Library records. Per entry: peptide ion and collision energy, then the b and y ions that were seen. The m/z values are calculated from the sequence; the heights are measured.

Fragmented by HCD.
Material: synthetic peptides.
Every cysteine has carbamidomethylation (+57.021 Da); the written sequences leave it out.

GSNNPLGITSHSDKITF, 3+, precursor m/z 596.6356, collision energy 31
145.061:80 = b2
166.086:110 = y1
259.104:40 = b3
267.134:360 = y2
373.147:150 = b4
424.219:90 = y7^2
467.735:40 = y8^2
508.313:30 = y4
518.259:250 = y9^2
574.801:90 = y10^2
603.312:460 = y11^2
623.340:40 = y5
659.854:220 = y12^2
708.380:999 = y13^2
710.372:70 = y6
765.402:100 = y14^2
822.423:20 = y15^2
847.431:40 = y7
934.463:50 = y8
1035.510:90 = y9
1205.616:90 = y11
1318.700:20 = y12

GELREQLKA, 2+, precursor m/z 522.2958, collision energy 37
187.071:161 = b2
218.150:322 = y2
293.153:16 = b5^2
300.155:32 = b3
331.234:32 = y3
357.182:16 = b6^2
429.264:32 = y7^2
456.257:145 = b4
585.299:226 = b5
713.358:999 = b6
826.442:516 = b7
857.520:48 = y7

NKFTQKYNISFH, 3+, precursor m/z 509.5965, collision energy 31
156.077:999 = y1
243.145:180 = b2
303.145:180 = y2
390.214:70 = b3
390.687:30 = y6^2
454.735:80 = y7^2
455.743:40 = b7^2
491.261:60 = b4
503.261:200 = y4
512.764:20 = b8^2
518.764:60 = y8^2
569.288:360 = y9^2
617.304:260 = y5
619.320:70 = b5
642.822:639 = y10^2
686.356:20 = b11^2
706.870:60 = y11^2
747.415:40 = b6
780.367:270 = y6
908.462:110 = y7
910.478:10 = b7
1036.521:20 = y8
1137.569:20 = y9

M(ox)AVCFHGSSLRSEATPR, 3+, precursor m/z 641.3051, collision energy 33
175.119:80 = y1
219.080:170 = b2
272.172:30 = y2
318.148:180 = b3
444.257:70 = y4
552.294:50 = y10^2
580.805:370 = y11^2
631.792:40 = b11^2
649.334:440 = y12^2
660.331:40 = y6
722.868:450 = y13^2
802.884:999 = y14^2
852.418:500 = y15^2
874.398:30 = b16^2
887.936:140 = y16^2

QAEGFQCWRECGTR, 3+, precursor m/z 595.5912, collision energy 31
175.119:70 = y1
200.103:70 = b2
329.146:30 = b3
333.188:30 = y3
389.685:120 = y6^2
482.725:170 = y7^2
493.219:70 = y4
562.740:519 = y8^2
622.261:60 = y5
626.769:799 = y9^2
700.303:290 = y10^2
728.814:999 = y11^2
793.335:889 = y12^2
828.854:260 = y13^2

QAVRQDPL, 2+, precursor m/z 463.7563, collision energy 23
132.102:20 = y1
200.103:71 = b2
229.155:999 = y2
299.171:31 = b3
344.182:61 = y3
349.683:61 = b6^2
398.209:112 = b7^2
472.240:10 = y4
583.331:41 = b5
628.341:143 = y5
698.358:408 = b6
727.410:204 = y6
795.411:20 = b7
798.447:71 = y7

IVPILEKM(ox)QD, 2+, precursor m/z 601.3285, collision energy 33
134.045:20 = y1
213.160:240 = b2
262.103:40 = y2
310.213:30 = b3
390.184:20 = y6^2
409.139:210 = y3
495.252:609 = y8^2
537.234:360 = y4
544.786:30 = y9^2
666.276:330 = y5
779.360:999 = y6
892.444:270 = y7
940.554:20 = b8
989.497:360 = y8

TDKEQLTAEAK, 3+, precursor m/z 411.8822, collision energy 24
147.113:101 = y1
173.092:61 = b3^2
209.618:20 = y4^2
217.082:131 = b2
218.150:424 = y2
260.142:161 = y5^2
301.643:91 = b5^2
316.684:20 = y6^2
345.177:61 = b3
347.193:131 = y3
358.185:71 = b6^2
418.230:626 = y4
474.219:50 = b4
509.282:212 = y9^2
519.277:999 = y5
544.267:81 = b10^2
566.796:272 = y10^2
602.278:363 = b5
632.361:111 = y6
715.362:71 = b6
760.420:20 = y7
889.463:30 = y8

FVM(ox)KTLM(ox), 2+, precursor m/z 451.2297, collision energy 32
166.053:839 = y1
247.144:310 = b2
279.137:200 = y2
377.696:200 = y6^2
380.185:140 = y3
394.180:70 = b3
508.280:390 = y4
522.274:20 = b4
623.322:40 = b5
655.315:999 = y5
736.406:30 = b6
754.384:250 = y6

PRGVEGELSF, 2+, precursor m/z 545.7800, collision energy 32
166.086:669 = y1
253.118:519 = y2
254.161:30 = b2
298.661:10 = b6^2
363.182:120 = b7^2
366.202:20 = y3
410.251:40 = b4
419.725:40 = b8^2
463.241:70 = b9^2
539.294:110 = b5
596.315:100 = b6
725.358:999 = b7
838.442:430 = b8
925.474:160 = b9

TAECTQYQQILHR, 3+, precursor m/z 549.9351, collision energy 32
156.593:20 = y2^2
173.092:999 = b2
175.119:450 = y1
213.135:20 = y3^2
269.677:30 = y4^2
302.135:130 = b3
312.178:569 = y2
333.706:20 = y5^2
397.735:30 = y6^2
425.262:849 = y3
462.165:50 = b4
479.267:180 = y7^2
538.346:500 = y4
543.296:110 = y8^2
563.213:30 = b5
593.820:340 = y9^2
666.405:639 = y5
673.835:460 = y10^2
691.272:90 = b6
738.357:460 = y11^2
773.875:150 = y12^2
794.463:509 = y6
854.335:30 = b7
957.526:500 = y7
1085.585:160 = y8
1110.452:20 = b9
1186.633:150 = y9

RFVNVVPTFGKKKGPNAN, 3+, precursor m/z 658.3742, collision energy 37
133.061:90 = y1
259.148:40 = b4^2
304.177:50 = b2
308.682:30 = b5^2
358.216:20 = b6^2
403.245:90 = b3
415.194:30 = y4
457.266:20 = b8^2
472.215:30 = y5
517.288:819 = b4
530.801:30 = b9^2
581.322:40 = y11^2
600.310:180 = y6
616.357:999 = b5
629.849:80 = y12^2
715.425:390 = b6
728.405:120 = y7
856.500:20 = y8
913.521:140 = y9
1060.590:80 = y10
1117.615:20 = b10
1161.637:50 = y11
1258.690:130 = y12

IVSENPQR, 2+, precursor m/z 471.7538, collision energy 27
175.119:10 = y1
213.160:200 = b2
300.192:10 = b3
400.230:80 = y3
415.212:60 = y7^2
514.273:80 = y4
643.316:60 = y5
730.348:999 = y6
829.416:130 = y7